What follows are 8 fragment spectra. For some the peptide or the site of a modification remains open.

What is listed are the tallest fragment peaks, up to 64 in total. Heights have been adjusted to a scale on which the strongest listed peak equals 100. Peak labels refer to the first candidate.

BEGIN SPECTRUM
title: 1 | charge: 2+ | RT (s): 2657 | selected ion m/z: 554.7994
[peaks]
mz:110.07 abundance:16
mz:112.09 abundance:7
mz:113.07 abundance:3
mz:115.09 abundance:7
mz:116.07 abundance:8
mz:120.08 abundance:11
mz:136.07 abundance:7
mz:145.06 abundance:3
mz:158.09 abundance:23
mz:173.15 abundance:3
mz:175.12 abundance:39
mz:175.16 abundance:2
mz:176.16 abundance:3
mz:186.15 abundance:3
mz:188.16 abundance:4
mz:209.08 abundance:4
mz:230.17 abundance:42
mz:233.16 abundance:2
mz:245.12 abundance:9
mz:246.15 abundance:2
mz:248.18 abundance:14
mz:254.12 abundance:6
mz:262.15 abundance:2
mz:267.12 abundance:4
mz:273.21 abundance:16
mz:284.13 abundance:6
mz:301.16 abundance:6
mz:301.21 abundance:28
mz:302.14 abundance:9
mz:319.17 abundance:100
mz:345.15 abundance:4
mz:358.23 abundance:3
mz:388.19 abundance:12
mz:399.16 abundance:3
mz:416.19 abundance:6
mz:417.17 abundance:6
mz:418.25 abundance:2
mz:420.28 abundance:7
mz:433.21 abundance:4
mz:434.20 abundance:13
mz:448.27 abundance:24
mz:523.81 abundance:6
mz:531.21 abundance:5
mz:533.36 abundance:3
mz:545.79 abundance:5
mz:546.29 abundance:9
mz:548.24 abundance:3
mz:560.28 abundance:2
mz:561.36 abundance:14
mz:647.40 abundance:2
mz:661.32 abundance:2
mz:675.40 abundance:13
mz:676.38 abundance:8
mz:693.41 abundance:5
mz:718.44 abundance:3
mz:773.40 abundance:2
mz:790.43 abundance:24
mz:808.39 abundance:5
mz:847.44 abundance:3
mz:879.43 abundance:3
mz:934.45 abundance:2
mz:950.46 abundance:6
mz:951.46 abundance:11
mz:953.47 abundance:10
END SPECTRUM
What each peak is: y1 +R at 175.12, y2 +S at 262.15, y3 +G at 319.17, y4 +N[Deamidated] at 434.20, y5 +N at 548.24, y6 +L at 661.32, y7 +F at 808.39, b1 +[TMT6plex]-A at 301.21, b2 +F at 448.27, b3 +L at 561.36, b4 +N at 675.40, b5 +N[Deamidated] at 790.43, b6 +G at 847.44, y1-NH3 at 158.09, y2-NH3 at 245.12, y3-H2O at 301.16, y3-NH3 at 302.14, y4-H2O at 416.19, y4-NH3 at 417.17, y5-NH3 at 531.21, b5-NH3 at 773.40, a1 at 273.21, a2 at 420.28, a3 at 533.36, a4 at 647.40, p-H2O 2+ at 545.79, p-NH3 2+ at 546.29, int. GS at 145.06, imm R-NH3 at 112.09, imm F at 120.08, cleaved tag at 230.17
Interpretation: [TMT6plex]-AFLNN[Deamidated]GSR
Confidence in the match: near certain, 99%
Modified residues: a TMT 6/10/11-plex tag on the N-terminus and deamidation on N5
Error: -3.0 ppm
Cleavages seen: 7 of 7
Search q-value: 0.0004
Taxon: Mus musculus
Measured neutral mass: 1107.584 Da

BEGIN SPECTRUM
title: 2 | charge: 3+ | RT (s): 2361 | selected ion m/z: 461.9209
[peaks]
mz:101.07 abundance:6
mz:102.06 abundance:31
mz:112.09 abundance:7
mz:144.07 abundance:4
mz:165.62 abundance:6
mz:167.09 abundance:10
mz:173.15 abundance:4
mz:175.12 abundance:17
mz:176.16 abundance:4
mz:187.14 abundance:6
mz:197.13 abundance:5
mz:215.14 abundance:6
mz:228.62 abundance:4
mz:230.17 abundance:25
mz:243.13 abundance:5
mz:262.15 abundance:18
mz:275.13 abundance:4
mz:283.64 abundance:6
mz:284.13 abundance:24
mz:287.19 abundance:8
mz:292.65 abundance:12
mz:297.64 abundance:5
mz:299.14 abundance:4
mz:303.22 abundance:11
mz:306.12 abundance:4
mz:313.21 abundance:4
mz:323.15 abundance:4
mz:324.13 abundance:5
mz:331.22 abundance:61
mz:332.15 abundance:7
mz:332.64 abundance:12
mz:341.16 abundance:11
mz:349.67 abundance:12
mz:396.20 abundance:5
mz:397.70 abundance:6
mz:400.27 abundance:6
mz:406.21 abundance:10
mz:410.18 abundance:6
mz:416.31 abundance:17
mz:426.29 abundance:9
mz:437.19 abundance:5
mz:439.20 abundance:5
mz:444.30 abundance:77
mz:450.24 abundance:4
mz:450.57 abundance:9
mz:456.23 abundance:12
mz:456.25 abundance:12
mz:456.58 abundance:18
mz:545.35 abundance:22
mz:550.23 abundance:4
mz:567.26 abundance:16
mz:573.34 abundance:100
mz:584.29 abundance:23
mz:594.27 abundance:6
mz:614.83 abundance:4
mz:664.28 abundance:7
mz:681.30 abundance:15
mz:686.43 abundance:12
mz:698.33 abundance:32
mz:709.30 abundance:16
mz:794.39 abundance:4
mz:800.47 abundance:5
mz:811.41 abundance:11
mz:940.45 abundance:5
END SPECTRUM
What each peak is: y1 +R at 175.12, y2 +S at 262.15, y3 +H[Carbamidomethyl] at 456.23, y3 2+ at 228.62, y4 +Q at 584.29, y4 2+ at 292.65, y5 +N at 698.33, y5 2+ at 349.67, y6 +L at 811.41, y6 2+ at 406.21, y7 +E at 940.45, b1 +[TMT6plex]-T at 331.22, b2 +L at 444.30, b3 +E at 573.34, b4 +L at 686.43, b5 +N at 800.47, y3-NH3 at 439.20, y4-NH3 at 567.26, y4-H2O 2+ at 283.64, y4-NH3 2+ at 284.13, y5-NH3 at 681.30, y5-NH3 2+ at 341.16, y6-NH3 at 794.39, y6-NH3 2+ at 397.70, b2-H2O at 426.29, a1 at 303.22, a2 at 416.31, a3 at 545.35, p-NH3 3+ at 456.25, int. LE-CO at 215.14, int. LE at 243.13, int. QH[Carbamidomethyl] at 323.15, int. QH[Carbamidomethyl]S at 410.18, int. NQH[Carbamidomethyl] at 437.19, imm Q at 101.07, imm E at 102.06, imm R-NH3 at 112.09, cleaved tag at 230.17, p-NH3 3+ isotope at 456.58
Interpretation: [TMT6plex]-TLELNQH[Carbamidomethyl]SR
Confidence in the match: very likely, 90%
Modified residues: a TMT 6/10/11-plex tag on the N-terminus and carbamidomethylation on H7
Error: -4.4 ppm
Cleavages seen: 8 of 8
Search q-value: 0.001
Taxon: Mus musculus
Measured neutral mass: 1382.741 Da

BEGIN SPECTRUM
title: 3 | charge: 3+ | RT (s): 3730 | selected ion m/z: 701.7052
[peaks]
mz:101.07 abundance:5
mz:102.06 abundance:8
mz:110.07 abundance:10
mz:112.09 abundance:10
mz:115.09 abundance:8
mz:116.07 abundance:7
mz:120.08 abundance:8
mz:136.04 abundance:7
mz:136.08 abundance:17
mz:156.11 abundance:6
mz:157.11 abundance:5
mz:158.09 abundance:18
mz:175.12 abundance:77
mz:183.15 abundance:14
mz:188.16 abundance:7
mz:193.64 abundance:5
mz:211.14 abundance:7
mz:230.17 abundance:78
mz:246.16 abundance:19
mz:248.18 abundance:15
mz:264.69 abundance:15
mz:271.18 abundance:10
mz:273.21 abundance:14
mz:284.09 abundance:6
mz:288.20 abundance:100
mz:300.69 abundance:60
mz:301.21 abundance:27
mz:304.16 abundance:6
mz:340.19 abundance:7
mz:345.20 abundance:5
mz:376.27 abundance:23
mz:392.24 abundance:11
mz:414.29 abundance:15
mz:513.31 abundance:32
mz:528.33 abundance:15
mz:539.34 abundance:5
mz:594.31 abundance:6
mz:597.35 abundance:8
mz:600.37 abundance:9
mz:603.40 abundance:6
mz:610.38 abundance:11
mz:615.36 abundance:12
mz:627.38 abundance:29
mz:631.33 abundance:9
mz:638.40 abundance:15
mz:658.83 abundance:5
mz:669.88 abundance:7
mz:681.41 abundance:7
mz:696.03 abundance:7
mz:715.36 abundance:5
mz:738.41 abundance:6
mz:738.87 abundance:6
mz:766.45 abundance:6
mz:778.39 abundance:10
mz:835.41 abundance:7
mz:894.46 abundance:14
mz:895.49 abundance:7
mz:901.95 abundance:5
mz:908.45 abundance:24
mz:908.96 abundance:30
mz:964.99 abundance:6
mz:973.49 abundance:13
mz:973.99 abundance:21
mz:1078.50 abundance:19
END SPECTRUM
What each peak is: y1 +R at 175.12, y2 +L at 288.20, y5 +PLE at 627.38, y6 2+ +R at 392.24, y8 2+ +LE at 513.31, y15 2+ at 901.95, b1 +[TMT6plex]-A at 301.21, b2 +L at 414.29, b3 +N at 528.33, b4 +S at 615.36, b5 +M[Dioxidation] at 778.39, b6 +G at 835.41, b8 +QD at 1078.50, b11 2+ +LER at 738.87, b14 2+ +PLE at 908.45, b15 2+ +L at 964.99, y1-H2O at 157.11, y1-NH3 at 158.09, y2-NH3 at 271.18, y6-NH3 at 766.45, y7-NH3 at 895.49, b4-H2O at 597.35, a1 at 273.21, p-NH3 3+ at 696.03, int. PL-CO at 183.15, int. PL at 211.14, int. PLE at 340.19, imm Q at 101.07, imm E at 102.06, imm R-NH3 at 112.09, cleaved tag at 230.17, b14 2+ isotope at 908.96
Interpretation: [TMT6plex]-ALNSM[Dioxidation]GQDLERPLELR
Confidence in the match: very likely, 90%
Modified residues: a TMT 6/10/11-plex tag on the N-terminus and dioxidation on M5
Error: -2.6 ppm
Cleavages seen: 11 of 15
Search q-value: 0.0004
Taxon: Homo sapiens
Measured neutral mass: 2102.094 Da

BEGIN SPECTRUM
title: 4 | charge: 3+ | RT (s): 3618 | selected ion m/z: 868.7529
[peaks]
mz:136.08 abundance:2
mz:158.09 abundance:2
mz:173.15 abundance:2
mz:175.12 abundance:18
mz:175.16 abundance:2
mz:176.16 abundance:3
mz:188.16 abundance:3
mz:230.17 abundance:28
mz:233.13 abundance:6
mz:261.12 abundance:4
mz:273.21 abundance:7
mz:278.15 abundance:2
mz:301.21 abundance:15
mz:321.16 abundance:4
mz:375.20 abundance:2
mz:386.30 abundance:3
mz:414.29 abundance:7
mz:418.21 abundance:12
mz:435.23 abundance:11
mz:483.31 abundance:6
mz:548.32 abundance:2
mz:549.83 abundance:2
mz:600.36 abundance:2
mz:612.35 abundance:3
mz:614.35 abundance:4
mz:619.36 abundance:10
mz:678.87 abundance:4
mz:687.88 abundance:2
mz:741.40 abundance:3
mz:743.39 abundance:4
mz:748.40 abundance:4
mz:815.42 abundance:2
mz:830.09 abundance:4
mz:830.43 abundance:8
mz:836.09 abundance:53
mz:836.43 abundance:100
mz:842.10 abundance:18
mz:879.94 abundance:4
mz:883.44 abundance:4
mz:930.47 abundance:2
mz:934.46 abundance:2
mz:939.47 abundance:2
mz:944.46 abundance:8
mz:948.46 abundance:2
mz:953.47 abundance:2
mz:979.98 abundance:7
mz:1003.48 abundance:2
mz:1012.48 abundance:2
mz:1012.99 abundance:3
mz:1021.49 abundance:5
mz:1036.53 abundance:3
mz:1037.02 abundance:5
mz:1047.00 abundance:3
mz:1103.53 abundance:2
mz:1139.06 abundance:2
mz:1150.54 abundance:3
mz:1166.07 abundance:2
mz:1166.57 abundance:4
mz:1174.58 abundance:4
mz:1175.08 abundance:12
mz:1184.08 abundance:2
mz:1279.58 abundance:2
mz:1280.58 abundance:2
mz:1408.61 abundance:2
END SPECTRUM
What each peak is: y1 +R at 175.12, y3 +PY at 435.23, y4 +L at 548.32, y5 +A at 619.36, y6 +E at 748.40, y8 +GE at 934.46, y9 +S at 1021.49, y10 +E at 1150.54, y11 +E at 1279.58, y12 +E at 1408.61, y13 2+ +K[TMT6plex] at 883.44, y15 2+ +EE at 1012.48, b1 +[TMT6plex]-A at 301.21, b2 +L at 414.29, y1-NH3 at 158.09, y2-NH3 at 321.16, y3-NH3 at 418.21, y9-H2O at 1003.48, y16-H3PO4 2+ at 1047.00, y17-H3PO4 2+ at 1103.53, b3-H3PO4 at 483.31, b4-H3PO4 at 612.35, b5-H3PO4 at 741.40, b6-H3PO4 2+ at 549.83, b7-H3PO4 2+ at 614.35, b8-H3PO4 2+ at 678.87, b9-H3PO4 2+ at 743.39, b11-H3PO4 2+ at 815.42, b12-H3PO4 2+ at 879.94, b13-H3PO4 2+ at 944.46, b14-H3PO4 2+ at 979.98, b15-H3PO4 2+ at 1036.53, a1 at 273.21, a2 at 386.30, p-H3PO4 3+ at 836.09, int. PY-CO at 233.13, int. PY at 261.12, imm Y at 136.08, cleaved tag at 230.17, p-H3PO4 3+ isotope at 836.43, y15 2+ isotope at 1012.99, b15-H3PO4 2+ isotope at 1037.02, y11 isotope at 1280.58
Interpretation: [TMT6plex]-ALS[Phospho]EEK[TMT6plex]EEESGEEALPYR
Confidence in the match: near certain, 99%
Modified residues: a TMT 6/10/11-plex tag on the N-terminus, phosphorylation on S3 and a TMT 6/10/11-plex tag on K6
Error: -1.6 ppm
Cleavages seen: 14 of 17
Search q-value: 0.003
Measured neutral mass: 2603.237 Da

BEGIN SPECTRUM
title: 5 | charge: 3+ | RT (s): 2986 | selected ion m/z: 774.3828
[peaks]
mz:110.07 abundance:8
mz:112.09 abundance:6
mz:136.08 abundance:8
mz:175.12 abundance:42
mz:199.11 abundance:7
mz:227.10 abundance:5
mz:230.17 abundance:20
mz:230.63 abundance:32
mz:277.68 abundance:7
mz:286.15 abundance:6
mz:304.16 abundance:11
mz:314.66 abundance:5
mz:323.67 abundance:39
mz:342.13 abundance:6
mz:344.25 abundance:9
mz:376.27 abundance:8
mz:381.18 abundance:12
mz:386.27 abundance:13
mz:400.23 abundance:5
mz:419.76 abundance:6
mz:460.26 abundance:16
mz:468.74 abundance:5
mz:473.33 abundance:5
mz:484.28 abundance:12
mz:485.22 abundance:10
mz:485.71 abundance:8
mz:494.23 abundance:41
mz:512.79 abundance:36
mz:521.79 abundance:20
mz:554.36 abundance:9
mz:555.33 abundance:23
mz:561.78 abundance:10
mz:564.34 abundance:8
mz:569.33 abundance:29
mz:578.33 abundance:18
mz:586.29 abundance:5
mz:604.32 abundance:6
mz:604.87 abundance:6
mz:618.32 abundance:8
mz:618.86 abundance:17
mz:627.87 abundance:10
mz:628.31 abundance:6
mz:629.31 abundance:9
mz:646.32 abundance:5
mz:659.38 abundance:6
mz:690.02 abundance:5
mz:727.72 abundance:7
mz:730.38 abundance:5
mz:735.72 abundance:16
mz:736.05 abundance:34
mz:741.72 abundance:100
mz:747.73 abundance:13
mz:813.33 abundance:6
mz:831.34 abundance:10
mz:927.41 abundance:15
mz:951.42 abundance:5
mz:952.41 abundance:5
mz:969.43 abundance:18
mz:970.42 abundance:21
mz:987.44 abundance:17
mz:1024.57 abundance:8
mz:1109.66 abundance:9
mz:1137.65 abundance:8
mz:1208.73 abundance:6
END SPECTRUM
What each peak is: y1 +R at 175.12, y2 +E at 304.16, y3 +R at 460.26, y3 2+ at 230.63, y5 +AD at 646.32, y5 2+ at 323.67, y6 2+ +D at 381.18, y8 +PE at 987.44, y8 2+ at 494.23, b1 +[TMT6plex]-R at 386.27, b6 2+ at 468.74, b8 2+ +EG at 561.78, b9 2+ +L at 618.32, y2-H2O at 286.15, y5-H2O at 628.31, y5-H2O 2+ at 314.66, y8-H2O at 969.43, y8-NH3 at 970.42, y8-H2O 2+ at 485.22, y8-NH3 2+ at 485.71, b3-H3PO4 at 554.36, b3-H3PO4 2+ at 277.68, b6-H3PO4 2+ at 419.76, b7-H3PO4 2+ at 484.28, b8-H3PO4 at 1024.57, b8-H3PO4 2+ at 512.79, b9-H3PO4 at 1137.65, b9-H3PO4 2+ at 569.33, b10-H3PO4 2+ at 618.86, p-H3PO4 3+ at 741.72, int. PE-CO at 199.11, int. PE at 227.10, int. PED at 342.13, imm R-NH3 at 112.09, cleaved tag at 230.17
Interpretation: [TMT6plex]-RVS[Phospho]LGNEGLVPEDADRER
Confidence in the match: near certain, 98%
Modified residues: a TMT 6/10/11-plex tag on the N-terminus and phosphorylation on S3
Error: -4.7 ppm
Cleavages seen: 10 of 17
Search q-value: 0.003
Taxon: Mus musculus
Measured neutral mass: 2320.127 Da

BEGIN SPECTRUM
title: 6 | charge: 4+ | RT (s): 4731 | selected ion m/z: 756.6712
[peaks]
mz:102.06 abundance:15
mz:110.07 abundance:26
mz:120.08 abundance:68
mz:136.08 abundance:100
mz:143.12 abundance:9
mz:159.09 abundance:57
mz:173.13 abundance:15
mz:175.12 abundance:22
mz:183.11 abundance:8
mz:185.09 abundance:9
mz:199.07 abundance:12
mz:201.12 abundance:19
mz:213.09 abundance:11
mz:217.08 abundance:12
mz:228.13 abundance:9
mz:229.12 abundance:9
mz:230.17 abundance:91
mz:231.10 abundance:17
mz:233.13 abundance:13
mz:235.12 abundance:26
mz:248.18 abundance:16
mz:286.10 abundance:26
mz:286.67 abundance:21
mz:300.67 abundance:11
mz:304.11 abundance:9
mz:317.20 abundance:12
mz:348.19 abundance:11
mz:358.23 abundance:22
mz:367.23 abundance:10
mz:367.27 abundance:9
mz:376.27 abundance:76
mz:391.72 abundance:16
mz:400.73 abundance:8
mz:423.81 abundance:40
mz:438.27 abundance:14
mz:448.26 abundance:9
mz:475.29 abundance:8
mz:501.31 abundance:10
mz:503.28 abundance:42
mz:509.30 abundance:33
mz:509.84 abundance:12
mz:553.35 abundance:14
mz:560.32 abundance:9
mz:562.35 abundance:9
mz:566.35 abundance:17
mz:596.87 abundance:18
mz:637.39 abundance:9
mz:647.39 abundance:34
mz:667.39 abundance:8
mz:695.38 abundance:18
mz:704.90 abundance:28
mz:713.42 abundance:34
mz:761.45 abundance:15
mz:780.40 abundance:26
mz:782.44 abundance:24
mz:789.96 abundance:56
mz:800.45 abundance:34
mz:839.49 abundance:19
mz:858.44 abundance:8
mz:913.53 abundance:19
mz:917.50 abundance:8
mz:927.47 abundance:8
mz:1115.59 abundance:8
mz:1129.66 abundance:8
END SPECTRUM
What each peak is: y1 +K[TMT6plex] at 376.27, y2 2+ +K[TMT6plex] at 367.27, y3 2+ +L at 423.81, y5 2+ +GD at 509.84, y6 2+ +S at 553.35, y7 2+ +S at 596.87, y8 2+ +T at 647.39, y9 2+ +D at 704.90, y10 2+ +L at 761.45, y11 2+ +G at 789.96, y12 2+ +V at 839.49, b1 +[TMT6plex]-S at 317.20, b2 +W at 503.28, b4 +PI at 713.42, b5 +S at 800.45, b6 +I at 913.53, b8 +SD at 1115.59, b5-H2O at 782.44, a2 at 475.29, int. IS-CO at 173.13, int. IS-H2O at 183.11, int. DT-H2O at 199.07, int. IS at 201.12, int. TE-H2O at 213.09, int. DT at 217.08, int. EV at 229.12, int. TE at 231.10, int. SDT-H2O at 286.10, int. SDT at 304.11, imm E at 102.06, imm W at 159.09, cleaved tag at 230.17
Interpretation: [TMT6plex]-SWPISISDTEVGLDTSSGDLK[TMT6plex]K[TMT6plex] with an M+1 precursor
Confidence in the match: near certain, 99%
Modified residues: a TMT 6/10/11-plex tag on the N-terminus, a TMT 6/10/11-plex tag on K21 and a TMT 6/10/11-plex tag on K22
Cleavages seen: 17 of 21
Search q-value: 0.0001
Taxon: Mus musculus
Measured neutral mass: 3022.656 Da (M+1 peak)

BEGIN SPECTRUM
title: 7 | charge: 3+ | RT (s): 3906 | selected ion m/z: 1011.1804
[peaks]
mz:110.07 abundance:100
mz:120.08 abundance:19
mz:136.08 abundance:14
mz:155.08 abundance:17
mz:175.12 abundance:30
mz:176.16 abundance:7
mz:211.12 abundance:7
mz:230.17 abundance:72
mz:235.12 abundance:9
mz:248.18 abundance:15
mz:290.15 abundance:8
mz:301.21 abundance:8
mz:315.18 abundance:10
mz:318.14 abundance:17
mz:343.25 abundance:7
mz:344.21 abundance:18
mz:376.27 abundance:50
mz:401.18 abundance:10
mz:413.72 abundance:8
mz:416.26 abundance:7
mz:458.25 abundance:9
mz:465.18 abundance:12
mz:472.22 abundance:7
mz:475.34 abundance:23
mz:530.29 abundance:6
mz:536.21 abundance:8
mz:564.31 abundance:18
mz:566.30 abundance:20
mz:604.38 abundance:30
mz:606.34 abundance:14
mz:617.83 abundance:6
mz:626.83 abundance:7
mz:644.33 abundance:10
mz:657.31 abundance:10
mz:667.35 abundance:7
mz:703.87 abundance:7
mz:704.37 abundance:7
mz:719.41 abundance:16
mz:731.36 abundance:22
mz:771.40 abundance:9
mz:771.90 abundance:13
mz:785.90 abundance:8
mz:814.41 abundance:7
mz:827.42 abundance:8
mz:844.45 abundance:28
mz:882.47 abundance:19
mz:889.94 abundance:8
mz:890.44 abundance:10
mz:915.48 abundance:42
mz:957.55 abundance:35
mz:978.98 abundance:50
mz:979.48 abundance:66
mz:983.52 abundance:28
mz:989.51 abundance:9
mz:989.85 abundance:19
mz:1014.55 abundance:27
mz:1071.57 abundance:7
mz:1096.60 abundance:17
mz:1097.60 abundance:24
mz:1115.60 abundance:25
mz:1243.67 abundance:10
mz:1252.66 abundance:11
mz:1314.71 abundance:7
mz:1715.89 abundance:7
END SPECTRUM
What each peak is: y1 +K[TMT6plex] at 376.27, y2 +V at 475.34, y3 +E at 604.38, y4 +D at 719.41, y5 +Y at 882.47, y6 +T at 983.52, y7 +L at 1096.60, y8 +F at 1243.67, y9 +A at 1314.71, y13 2+ at 889.94, b1 +[TMT6plex]-N at 344.21, b2 +W at 530.29, b3 +N at 644.33, b4 +S at 731.36, b5 +L at 844.45, b6 +A at 915.48, b7 +V at 1014.55, b8 +T at 1115.60, b9 +H at 1252.66, b9 2+ at 626.83, b11 2+ +PG at 703.87, b5-NH3 at 827.42, b8-H2O at 1097.60, b9-H2O 2+ at 617.83, p-CH4SO 3+ at 989.51, int. PG at 155.08, int. HP at 235.12, int. PGY at 318.14, int. PGYM[Oxidation] at 465.18, int. PGYM[Oxidation]A at 536.21, imm H at 110.07, imm F at 120.08, imm Y at 136.08, cleaved tag at 230.17, b11 2+ isotope at 704.37, y13 2+ isotope at 890.44, p-CH4SO 3+ isotope at 989.85
Interpretation: [TMT6plex]-NWNSLAVTHPGYM[Oxidation]AFLTYDEVK[TMT6plex] with an M+1 precursor
Confidence in the match: very likely, 95%
Modified residues: a TMT 6/10/11-plex tag on the N-terminus, oxidation on M13 and a TMT 6/10/11-plex tag on K22
Cleavages seen: 19 of 21
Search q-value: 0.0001
Taxon: Mus musculus
Measured neutral mass: 3030.519 Da (M+1 peak)

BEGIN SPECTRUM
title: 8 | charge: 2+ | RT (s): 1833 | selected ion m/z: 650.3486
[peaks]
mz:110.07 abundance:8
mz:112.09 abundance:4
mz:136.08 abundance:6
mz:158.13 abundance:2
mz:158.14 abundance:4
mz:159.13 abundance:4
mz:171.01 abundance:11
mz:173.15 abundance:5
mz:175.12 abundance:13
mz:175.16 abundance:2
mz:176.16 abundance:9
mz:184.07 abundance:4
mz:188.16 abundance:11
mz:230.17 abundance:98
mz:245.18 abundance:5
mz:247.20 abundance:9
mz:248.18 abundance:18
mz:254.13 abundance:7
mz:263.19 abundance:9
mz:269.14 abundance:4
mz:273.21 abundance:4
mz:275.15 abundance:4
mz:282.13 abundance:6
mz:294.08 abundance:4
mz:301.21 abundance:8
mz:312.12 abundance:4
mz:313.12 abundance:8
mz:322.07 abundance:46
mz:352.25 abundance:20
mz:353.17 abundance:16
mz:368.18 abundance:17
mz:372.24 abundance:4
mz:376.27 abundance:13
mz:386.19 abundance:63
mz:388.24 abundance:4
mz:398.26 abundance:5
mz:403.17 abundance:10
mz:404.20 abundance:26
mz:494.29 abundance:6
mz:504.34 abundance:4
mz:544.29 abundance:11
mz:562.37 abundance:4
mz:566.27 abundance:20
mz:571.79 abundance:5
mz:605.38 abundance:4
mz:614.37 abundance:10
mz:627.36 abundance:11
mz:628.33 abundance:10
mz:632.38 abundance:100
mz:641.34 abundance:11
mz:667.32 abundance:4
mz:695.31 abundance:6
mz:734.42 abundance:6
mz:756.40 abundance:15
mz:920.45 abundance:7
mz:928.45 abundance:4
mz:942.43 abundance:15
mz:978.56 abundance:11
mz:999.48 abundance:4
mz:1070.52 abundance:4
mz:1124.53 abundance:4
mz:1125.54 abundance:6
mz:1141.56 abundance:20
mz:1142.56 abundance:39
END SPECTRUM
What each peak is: y1 +K[TMT6plex] at 376.27, y3 +GA at 504.34, y4 +T at 605.38, y5 +E at 734.42, y7 +GD[Cation:Na] at 928.45, y8 +A at 999.48, b1 +[TMT6plex]-A at 301.21, b2 +A at 372.24, b4 +GD[Cation:Na] at 566.27, b5 +E at 695.31, a1 at 273.21, a5 at 667.32, p-H2O 2+ at 641.34, cleaved tag at 230.17
Interpretation: [TMT6plex]-AAGDETGAK[TMT6plex] with a sodium ion in place of a proton (+21.982 Da) (unlocalised)
Confidence in the match: toss-up, 40%
Measured neutral mass: 1298.683 Da

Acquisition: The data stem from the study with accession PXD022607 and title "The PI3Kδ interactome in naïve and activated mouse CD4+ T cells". The sample analysed here came from Mus musculus. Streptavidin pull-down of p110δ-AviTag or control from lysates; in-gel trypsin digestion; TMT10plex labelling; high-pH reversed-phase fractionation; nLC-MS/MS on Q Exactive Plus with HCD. Experimental condition: material: CD4+ T cell blasts; extract: streptavidin affinity purification; mixed: p110δ-AviTag vs control pull-down, unstimulated vs TCR-stimulated. Enzyme: trypsin. The peptide ions were fragmented by HCD; the mass spectrometer was Q Exactive Plus.